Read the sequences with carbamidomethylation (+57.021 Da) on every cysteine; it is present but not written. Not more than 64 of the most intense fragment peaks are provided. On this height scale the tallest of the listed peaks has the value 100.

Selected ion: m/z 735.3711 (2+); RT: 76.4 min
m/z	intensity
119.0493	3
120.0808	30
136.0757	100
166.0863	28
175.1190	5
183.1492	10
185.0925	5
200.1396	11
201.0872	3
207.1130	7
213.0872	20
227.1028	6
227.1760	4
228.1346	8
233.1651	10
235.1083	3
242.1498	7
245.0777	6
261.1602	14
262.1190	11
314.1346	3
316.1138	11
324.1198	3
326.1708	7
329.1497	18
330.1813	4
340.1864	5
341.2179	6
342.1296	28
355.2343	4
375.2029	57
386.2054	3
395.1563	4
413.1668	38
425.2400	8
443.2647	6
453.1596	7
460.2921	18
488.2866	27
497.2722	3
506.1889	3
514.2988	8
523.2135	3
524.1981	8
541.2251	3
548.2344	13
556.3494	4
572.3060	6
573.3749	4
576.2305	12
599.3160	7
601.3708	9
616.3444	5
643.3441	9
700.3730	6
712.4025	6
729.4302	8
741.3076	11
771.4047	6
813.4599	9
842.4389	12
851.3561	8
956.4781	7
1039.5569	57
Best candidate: LFNIIQPDEAYF - secure, 99%
Modifications: none; Mass error: +2.6 ppm; Share of listed intensity explained: 69%; Cleavages seen: 7 of 11; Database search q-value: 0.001; Measured neutral mass: 1468.728 Da; Peptide ends: one end was not made by the enzyme; Order not fixed by the main ion series: L1-F2, P7-A10
Annotation: 136.0757 [immonium Y], 375.2029 [b3], 413.1668 [int. PDEA], 120.0808 [immonium F], 342.1296 [int. PDE], 166.0863 [y1], 488.2866 [b4], 213.0872 [int. PD], 460.2921 [a4], 329.1497 [y2], 261.1602 [b2], 576.2305 [int. PDEAY], 741.3076 [y6], 262.1190 [int. FN], 316.1138 [int. DEA], 200.1396 [int. NI-28], 233.1651 [a2], 601.3708 [b5], 228.1346 [int. NI], 851.3561 [y7-18], 729.4302 [b6], 207.1130 [int. AY-28], 242.1498 [int. IQ], 341.2179 [int. NII], 712.4025 [b6-17], 245.0777 [int. DE], 185.0925 [int. PD-28], 227.1760 [int. II], 355.2343 [int. IIQ], 573.3749 [a5], 235.1083 [int. AY], 324.1198 [int. PDE-18], 201.0872 [int. EA]

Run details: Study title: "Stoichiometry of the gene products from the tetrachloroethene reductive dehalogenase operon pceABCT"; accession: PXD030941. Sample origin: Dehalobacter restrictus. Enzyme used for proteolysis: trypsin. Run on Orbitrap Exploris 480, fragmented with HCD.